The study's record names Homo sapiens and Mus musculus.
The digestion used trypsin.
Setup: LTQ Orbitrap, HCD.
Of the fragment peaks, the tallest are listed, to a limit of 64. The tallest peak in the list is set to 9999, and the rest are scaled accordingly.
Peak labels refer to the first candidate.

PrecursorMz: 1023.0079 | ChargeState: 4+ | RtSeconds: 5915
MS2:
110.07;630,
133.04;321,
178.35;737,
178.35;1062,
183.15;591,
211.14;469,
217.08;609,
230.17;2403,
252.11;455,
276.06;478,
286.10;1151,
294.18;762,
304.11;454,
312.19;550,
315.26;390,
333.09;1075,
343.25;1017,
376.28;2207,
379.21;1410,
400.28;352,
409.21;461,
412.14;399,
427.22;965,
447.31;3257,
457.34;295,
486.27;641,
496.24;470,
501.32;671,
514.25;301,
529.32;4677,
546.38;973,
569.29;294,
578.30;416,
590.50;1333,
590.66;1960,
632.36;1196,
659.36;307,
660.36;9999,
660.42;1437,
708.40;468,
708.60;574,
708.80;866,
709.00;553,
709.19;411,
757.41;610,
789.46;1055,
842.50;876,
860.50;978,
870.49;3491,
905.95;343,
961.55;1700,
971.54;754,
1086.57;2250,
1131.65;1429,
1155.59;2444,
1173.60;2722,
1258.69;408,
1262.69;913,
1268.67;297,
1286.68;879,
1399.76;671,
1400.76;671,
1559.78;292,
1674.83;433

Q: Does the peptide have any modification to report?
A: Yes, the following: a TMT 6/10/11-plex tag on the N-terminus, carbamidomethylation on C12, carbamidomethylation on C22 and a TMT 6/10/11-plex tag on K33.

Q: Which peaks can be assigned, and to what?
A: [(376.28, "y1+"), (447.31, "y2+"), (546.38, "y3+"), (660.42, "y4+"), (789.46, "y5+"), (860.50, "y6+"), (961.55, "y7+"), (1131.65, "y9+"), (1262.69, "y10+"), (905.95, "y14++"), (343.25, "b1+"), (400.28, "b2+"), (529.32, "b3+"), (660.36, "b4+"), (757.41, "b5+"), (870.49, "b6+"), (971.54, "b7+"), (1086.57, "b8+"), (1173.60, "b9+"), (1286.68, "b10+"), (1399.76, "b11+"), (1674.83, "b13+"), (842.50, "y6-H2O+"), (1155.59, "b9-H2O+"), (1268.67, "b10-H2O+"), (315.26, "a1+"), (501.32, "a3+"), (632.36, "a4+"), (1258.69, "a10+"), (183.15, "PL-CO internal"), (211.14, "PL internal"), (217.08, "TD internal"), (252.11, "HN internal"), (276.06, "C[Carbamidomethyl]D internal"), (286.10, "TDS-H2O internal"), (294.18, "PLT-H2O internal"), (304.11, "TDS internal"), (312.19, "PLT internal"), (333.09, "C[Carbamidomethyl]DG internal"), (412.14, "HNC[Carbamidomethyl] internal"), (427.22, "PLTD internal"), (514.25, "PLTDS internal"), (110.07, "H immonium"), (133.04, "C(cam) immonium"), (230.17, "tag ion"), (1400.76, "b11+ isotope")]

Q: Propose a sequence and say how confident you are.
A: [TMT6plex]-IGEMPLTDSILC[Carbamidomethyl]DGLTDAFHNC[Carbamidomethyl]HMGITAENVAK[TMT6plex], probability 90%